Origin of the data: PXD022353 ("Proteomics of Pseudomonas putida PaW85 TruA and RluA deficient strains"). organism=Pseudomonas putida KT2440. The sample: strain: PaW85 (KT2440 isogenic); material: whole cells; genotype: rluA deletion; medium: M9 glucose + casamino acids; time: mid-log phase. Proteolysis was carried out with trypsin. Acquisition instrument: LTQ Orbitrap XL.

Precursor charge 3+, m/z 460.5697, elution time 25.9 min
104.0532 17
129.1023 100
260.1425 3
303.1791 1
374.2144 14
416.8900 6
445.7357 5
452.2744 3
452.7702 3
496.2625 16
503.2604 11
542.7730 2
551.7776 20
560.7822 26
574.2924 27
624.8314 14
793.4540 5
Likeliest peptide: MKETTSKAEAAGR [very strong, 99%]
Chemical formula: C55H98N18O21S; Organism: Pseudomonas putida; Neutral mass: 1378.687 Da; Residues whose order the peaks leave open: T5-K7, A11-R13
Peak identities:
104.0532 17 M immonium
129.1023 100 unknown
260.1425 3 b2+
303.1791 1 y3+
374.2144 14 y4+
416.8900 6 y12+++
445.7357 5 y9++
452.2744 3 unknown
452.7702 3 unknown
496.2625 16 y10++
503.2604 11 y5+
542.7730 2 unknown
551.7776 20 y11-H2O++
560.7822 26 y11++
574.2924 27 y6+
624.8314 14 y12++
793.4540 5 unknown